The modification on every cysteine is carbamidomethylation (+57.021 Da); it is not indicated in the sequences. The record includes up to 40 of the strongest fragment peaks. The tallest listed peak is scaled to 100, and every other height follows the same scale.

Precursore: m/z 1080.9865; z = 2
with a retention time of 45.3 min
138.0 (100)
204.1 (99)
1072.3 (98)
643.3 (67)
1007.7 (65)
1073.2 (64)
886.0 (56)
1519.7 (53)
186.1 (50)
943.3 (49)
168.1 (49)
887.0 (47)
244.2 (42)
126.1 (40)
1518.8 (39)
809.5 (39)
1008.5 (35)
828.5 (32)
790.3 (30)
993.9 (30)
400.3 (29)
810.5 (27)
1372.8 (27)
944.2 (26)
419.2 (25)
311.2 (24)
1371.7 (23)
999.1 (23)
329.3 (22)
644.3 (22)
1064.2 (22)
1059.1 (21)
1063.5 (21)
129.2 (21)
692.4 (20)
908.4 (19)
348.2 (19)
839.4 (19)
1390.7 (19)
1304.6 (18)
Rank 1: LVRPEVDVMCTAFHDNEE
Estimated probability: 90%
Formula: C91H141N25O32S2
Calculated mass: 2159.9616 Da
Precursor error: -1.5 ppm
Backbone bonds with an ion: 8 of 17
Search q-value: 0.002
Species: Homo sapiens
Order taken from the database: L1-D7, M9-A12
Assignments: 643.3 -> y5 | 644.3 -> y5 M+1 | 790.3 -> y6 | 809.5 -> b7 | 828.5 -> b14++ | 839.4 -> y14-H2O++ | 886.0 -> b15++ | 908.4 -> b8 | 943.3 -> b16++ | 1007.7 -> b17++ | 1072.3 -> parent-H2O++ | 1371.7 -> b12 | 1518.8 -> b13

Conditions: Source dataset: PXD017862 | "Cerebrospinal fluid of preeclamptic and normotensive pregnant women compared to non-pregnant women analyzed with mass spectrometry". In terms of species, the sample is from Homo sapiens. Recorded for this sample: material: cerebrospinal fluid. Cleaved with trypsin. MS instrument: Orbitrap Fusion Lumos | fragmentation: HCD. Fragment tolerance: 0.5 m/z.